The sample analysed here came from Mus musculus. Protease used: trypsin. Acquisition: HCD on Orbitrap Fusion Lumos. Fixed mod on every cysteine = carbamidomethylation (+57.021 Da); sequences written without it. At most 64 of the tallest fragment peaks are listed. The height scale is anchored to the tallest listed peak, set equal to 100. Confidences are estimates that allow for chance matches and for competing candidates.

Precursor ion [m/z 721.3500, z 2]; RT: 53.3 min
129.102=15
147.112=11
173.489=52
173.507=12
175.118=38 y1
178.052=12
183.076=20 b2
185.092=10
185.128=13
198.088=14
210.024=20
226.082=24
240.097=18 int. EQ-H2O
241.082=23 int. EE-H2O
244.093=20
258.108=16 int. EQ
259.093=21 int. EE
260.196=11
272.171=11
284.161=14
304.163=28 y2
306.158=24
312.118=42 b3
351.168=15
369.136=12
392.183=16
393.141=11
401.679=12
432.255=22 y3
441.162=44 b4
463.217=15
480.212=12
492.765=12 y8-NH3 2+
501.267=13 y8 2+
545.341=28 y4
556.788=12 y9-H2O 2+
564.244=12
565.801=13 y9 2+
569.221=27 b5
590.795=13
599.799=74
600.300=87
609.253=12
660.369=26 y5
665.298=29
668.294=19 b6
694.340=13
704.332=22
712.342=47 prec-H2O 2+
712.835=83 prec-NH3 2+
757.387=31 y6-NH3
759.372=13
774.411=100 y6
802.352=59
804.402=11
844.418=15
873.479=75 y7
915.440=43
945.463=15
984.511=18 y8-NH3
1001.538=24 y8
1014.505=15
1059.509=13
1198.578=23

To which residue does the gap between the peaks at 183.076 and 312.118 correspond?
The gap is 129.042, which matches glutamate (E), residue mass 129.043.

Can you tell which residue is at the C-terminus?
That is arginine (R).

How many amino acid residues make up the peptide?
A total of 12 residues.

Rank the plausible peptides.
[Gln->pyro-Glu]-QAEEQVNDLKER
P(correct): 99%
Could also be: -
Probably co-isolated: QDPSVLHTEEMR/2 at m/z 721.34, with 244.09 b2, 306.16 y2, 564.24 y4, 802.35 y6, 915.44 y7, 1014.51 y8